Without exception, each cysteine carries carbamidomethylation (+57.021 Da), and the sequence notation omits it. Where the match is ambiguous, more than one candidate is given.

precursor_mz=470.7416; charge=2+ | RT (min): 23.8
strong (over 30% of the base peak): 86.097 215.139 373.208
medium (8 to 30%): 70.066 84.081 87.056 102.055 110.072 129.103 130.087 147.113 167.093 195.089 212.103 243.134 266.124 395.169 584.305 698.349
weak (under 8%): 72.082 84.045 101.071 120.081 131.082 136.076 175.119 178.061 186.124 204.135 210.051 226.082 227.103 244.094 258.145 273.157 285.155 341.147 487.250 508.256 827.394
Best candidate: LENPNPEK, probability 99%
Modifications: none
Chemical formula: C40H65N11O15
Error: +2.6 ppm
Cleavages seen: 6 of 7
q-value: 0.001
From protein: Multicopper oxidase (CELE_F21D5.3, Q19687)
Taxon: Caenorhabditis elegans
Precursor neutral mass: 939.469 Da
Stretches of unproven order: P6-E7
Annotation: {"70.066": "P immonium", "84.045": "E-18 immonium", "84.081": "K-17 immonium", "86.097": "L/I immonium", "87.056": "N immonium", "102.055": "E immonium", "129.103": "y1-18", "130.087": "y1-17", "147.113": "y1", "212.103": "NP internal", "215.139": "a2", "226.082": "EN-18 internal", "227.103": "PE internal", "243.134": "b2", "244.094": "EN internal", "258.145": "y2-18", "341.147": "ENP internal", "373.208": "y3", "487.250": "y4", "584.305": "y5", "698.349": "y6", "827.394": "y7"}

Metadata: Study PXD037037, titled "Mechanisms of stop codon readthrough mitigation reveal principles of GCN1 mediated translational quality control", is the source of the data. The study's record names Caenorhabditis elegans and Homo sapiens. Enzyme used for proteolysis: trypsin. Data were collected with HCD fragmentation on Q Exactive HF.